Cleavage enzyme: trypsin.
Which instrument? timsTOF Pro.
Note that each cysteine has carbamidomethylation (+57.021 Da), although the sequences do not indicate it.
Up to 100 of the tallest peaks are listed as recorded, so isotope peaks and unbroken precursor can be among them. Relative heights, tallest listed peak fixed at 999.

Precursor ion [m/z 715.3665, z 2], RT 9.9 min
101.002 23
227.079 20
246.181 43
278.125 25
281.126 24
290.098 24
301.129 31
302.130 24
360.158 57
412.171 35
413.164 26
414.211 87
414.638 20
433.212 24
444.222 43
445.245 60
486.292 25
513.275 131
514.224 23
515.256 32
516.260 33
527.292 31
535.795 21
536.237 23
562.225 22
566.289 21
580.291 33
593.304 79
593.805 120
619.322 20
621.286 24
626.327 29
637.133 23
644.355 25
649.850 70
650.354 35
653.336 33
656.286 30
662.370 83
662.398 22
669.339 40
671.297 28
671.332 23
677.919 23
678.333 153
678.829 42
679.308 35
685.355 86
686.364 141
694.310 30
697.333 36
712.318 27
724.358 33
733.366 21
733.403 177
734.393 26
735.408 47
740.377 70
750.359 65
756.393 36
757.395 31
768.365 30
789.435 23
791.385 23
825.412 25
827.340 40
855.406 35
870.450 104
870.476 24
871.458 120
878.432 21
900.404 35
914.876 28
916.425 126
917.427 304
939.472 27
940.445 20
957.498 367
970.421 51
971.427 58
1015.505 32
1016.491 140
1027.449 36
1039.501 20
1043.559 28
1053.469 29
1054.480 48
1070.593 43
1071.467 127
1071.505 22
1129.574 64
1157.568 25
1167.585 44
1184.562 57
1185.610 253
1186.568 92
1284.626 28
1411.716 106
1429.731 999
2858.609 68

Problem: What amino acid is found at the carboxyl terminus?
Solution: Lysine (K).

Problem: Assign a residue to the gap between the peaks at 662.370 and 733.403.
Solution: gap=71.033; residue=alanine (A); residue mass=71.037

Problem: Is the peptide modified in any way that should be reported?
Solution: Nope.

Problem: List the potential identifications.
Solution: MIDLSHASDTLVK (confidence 99%)

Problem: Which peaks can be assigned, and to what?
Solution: 246.181 y2, 360.158 b3, 527.292 y10-NH3++, 535.795 y10++, 536.237 b10++, 593.304 y11++, 644.355 y6-H2O, 649.850 y12++, 650.354 y12++ 13C, 662.370 y6, 669.339 a6, 679.308 b6-H2O, 697.333 b6, 733.403 y7, 740.377 a7, 750.359 b7-H2O, 768.365 b7, 855.406 b8, 870.476 y8, 939.472 y9-H2O, 957.498 y9, 970.421 b9, 971.427 b9 13C, 1053.469 b10-H2O, 1070.593 y10, 1071.467 b10, 1167.585 y11-H2O, 1184.562 b11, 1185.610 y11, 1429.731 prec